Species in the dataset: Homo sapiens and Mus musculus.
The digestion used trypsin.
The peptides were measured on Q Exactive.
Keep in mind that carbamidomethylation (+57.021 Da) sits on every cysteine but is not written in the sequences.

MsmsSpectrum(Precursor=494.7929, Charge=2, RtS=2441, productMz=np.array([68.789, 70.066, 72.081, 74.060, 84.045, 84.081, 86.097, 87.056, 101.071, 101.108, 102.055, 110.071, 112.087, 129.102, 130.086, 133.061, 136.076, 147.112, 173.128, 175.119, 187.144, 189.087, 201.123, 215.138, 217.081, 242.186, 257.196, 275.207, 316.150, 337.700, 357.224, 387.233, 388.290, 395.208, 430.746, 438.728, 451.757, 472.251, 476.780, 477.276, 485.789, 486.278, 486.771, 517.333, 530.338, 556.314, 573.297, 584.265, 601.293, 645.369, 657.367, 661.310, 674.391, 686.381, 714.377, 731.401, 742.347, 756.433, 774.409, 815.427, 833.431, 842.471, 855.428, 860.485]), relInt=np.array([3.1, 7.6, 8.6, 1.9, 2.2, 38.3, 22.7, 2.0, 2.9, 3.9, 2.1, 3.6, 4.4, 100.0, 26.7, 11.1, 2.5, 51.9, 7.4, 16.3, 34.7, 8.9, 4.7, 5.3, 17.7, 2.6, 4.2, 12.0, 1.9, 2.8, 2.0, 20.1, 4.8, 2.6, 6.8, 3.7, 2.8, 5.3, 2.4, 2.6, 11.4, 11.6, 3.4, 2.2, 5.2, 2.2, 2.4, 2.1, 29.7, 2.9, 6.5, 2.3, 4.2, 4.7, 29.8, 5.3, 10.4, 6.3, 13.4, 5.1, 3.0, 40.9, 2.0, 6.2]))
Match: SIRDEIKK
Confidence in the match: very strong
Modifications: none
Precursor mass error: -0.0 ppm
Cleavages seen: 6 of 7
Measured neutral mass: 987.571 Da
Order not fixed by the main ion series: S1-I2
What each peak is: 147.112 is y1+; 275.207 is y2+; 388.290 is y3+; 517.333 is y4+; 201.123 is b2+; 357.224 is b3+; 472.251 is b4+; 601.293 is b5+; 714.377 is b6+; 842.471 is b7+; 129.102 is y1-H2O+; 130.086 is y1-NH3+; 257.196 is y2-H2O+; 584.265 is b5-NH3+; 173.128 is a2+; 573.297 is a5+; 686.381 is a6+; 485.789 is parent-H2O++; 486.278 is parent-NH3++; 84.045 is Imm-E-H2O; 84.081 is Imm-K-NH3; 86.097 is Imm-L/I; 101.108 is Imm-K; 102.055 is Imm-E; 112.087 is Imm-R-NH3